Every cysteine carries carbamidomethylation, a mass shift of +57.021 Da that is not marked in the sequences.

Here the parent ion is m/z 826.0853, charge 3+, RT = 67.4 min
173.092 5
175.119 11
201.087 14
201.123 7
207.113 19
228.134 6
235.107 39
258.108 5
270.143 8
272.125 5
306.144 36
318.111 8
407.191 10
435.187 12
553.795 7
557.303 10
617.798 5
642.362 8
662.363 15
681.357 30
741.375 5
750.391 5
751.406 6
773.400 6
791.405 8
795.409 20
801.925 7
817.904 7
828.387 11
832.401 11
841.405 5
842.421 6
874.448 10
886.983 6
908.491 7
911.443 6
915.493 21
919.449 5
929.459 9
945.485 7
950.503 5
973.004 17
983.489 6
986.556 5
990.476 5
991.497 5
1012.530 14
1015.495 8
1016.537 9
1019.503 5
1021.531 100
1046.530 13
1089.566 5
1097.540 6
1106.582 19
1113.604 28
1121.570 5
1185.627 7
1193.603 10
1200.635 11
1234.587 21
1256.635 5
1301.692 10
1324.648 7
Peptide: YAAEPN[Deamidated]GGLTSLTSPPKEPSFGVR - confident, 99%
Mods: deamidation on N6 | Calculated monoisotopic mass: 2475.2282 Da | Mass error: +2.4 ppm | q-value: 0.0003 | Protein match: NADH dehydrogenase [ubiquinone] flavoprotein 2, mitochondrial (100115243, A0A7M6UG73) | Position in protein: 217-240 | Observed mass: 2475.234 Da | Order not shown by the fragments: Y1-A2, G8-L9, S11-L12, P15-K17, P19-V23
Peaks accounted for: y20²⁺ 1021.531, b2 235.107, b3 306.144, y10 1113.604, y18²⁺ 915.493, a2 207.113, y19²⁺ 973.004, y6 662.363, y20-H2O²⁺ 1012.530, internal-AE 201.087, b4 435.187, y1 175.119, y11 1200.635, a4 407.191, y10²⁺ 557.303, y12 1301.692, y7 791.405, internal-SL 201.123, y15²⁺ 801.925, y17²⁺ 886.983, internal-GGL 228.134, y14²⁺ 751.406, y7-H2O 773.400, y22²⁺ 1121.570, internal-AE-CO 173.092, internal-AAE 272.125

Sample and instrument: Organism: Nasonia vitripennis. The digest was prepared with trypsin. The peptides were measured on Q Exactive HF.